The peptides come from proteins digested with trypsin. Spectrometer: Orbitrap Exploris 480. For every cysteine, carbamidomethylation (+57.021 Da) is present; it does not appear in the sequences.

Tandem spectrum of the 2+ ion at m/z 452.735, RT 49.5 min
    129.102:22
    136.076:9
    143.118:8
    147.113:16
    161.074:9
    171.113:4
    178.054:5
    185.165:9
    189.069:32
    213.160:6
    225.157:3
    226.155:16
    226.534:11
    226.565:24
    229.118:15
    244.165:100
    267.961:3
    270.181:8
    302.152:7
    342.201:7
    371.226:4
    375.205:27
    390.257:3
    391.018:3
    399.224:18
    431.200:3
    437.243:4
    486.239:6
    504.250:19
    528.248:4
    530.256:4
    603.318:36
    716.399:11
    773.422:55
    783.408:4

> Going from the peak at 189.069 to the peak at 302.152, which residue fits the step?
That is a gap of 113.083, so it matches leucine or isoleucine (L/I) (residue mass 113.084).

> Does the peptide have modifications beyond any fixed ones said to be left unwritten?
Modifications to report: none.

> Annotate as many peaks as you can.
147.113 y1 +K, 244.165 y2 +P, 375.205 y3 +M, 504.250 y4 +E, 603.318 y5 +V, 716.399 y6 +I, 773.422 y7 +G, 189.069 b2 +MG, 302.152 b3 +I, 129.102 y1-H2O, 226.155 y2-H2O, 486.239 y4-H2O, 161.074 a2, 143.118 int GI-CO, 171.113 int GI, 185.165 int IV-CO, 213.160 int IV, 229.118 int VE, 270.181 int GIV, 342.201 int IVE, 399.224 int GIVE

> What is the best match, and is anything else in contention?
MGIVEMPK
Probability: 99%
Not ruled out: none

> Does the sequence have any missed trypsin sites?
Zero missed sites.

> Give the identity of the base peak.
The ion y2 accounts for m/z 244.165: the last 2 residues (PK), charge 1+.

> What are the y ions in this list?
y1, y2, y3, y4, y5, y6 and y7.